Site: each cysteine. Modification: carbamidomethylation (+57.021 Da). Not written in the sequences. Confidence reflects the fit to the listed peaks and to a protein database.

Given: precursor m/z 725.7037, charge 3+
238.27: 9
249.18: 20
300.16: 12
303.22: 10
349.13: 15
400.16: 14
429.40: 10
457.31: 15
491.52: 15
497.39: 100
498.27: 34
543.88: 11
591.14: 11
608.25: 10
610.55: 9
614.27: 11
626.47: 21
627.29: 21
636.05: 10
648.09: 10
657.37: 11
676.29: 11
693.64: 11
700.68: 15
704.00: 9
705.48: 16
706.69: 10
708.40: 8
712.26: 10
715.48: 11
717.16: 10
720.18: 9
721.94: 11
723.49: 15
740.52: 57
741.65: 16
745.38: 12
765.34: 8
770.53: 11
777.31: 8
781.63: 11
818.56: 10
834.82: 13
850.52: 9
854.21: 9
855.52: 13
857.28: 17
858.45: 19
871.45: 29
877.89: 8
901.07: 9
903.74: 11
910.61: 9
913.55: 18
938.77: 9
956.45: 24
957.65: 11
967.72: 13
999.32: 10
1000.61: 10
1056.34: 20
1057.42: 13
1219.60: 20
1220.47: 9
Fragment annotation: y5 at 497.39; y7 at 740.52; y5 iso1 at 498.27; y8 at 871.45; b9 or b18-H2O²⁺ at 956.45; y6 at 626.47; y11 at 1219.60; y10 at 1056.34; y7 iso1 at 741.65; y4 at 400.16; y10 iso1 at 1057.42; b3 at 300.16; b6 at 657.37; b8²⁺ at 429.40; y9 at 999.32; y3 at 303.22; y11²⁺ at 610.55; y11 iso1 at 1220.47; y17²⁺ at 938.77
Sequence: GKNSK[Carbamyl]VSLVYGQMNEPPGAR
Posterior probability: 70%
Alternatives: GK[Carbamyl]NSKVSLVYGQMNEPPGAR (confidence 15%)
From protein: ATP synthase subunit beta, mitochondrial (atp-2, P46561) | Location: 269-288

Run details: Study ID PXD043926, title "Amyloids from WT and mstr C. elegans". Source organism: Caenorhabditis elegans. The study profiles the amyloid proteome of Caenorhabditis elegans, comparing wild-type (N2) worms with an mstr strain. Amyloids were enriched from young adult worms and analysed by bottom-up proteomics. Young adult worms homogenized in NP-40 lysis buffer, Benzonase-treated; insoluble pellet washed, amyloids recovered in water washes and salted out with 200 mM NaCl; trypsin and chymotrypsin digestion; Orbitrap Fusion Lumos LC-MS/MS. Conditions of this sample: strain: N2; genotype: wild type; material: whole worms; time: young adult; extract: amyloid enrichment (water-recovered, NaCl-precipitated insoluble fraction). The protease used was trypsin. MS instrument: Orbitrap Fusion Lumos | fragmentation: HCD. MS2 resolution: low (0.5 m/z tolerance).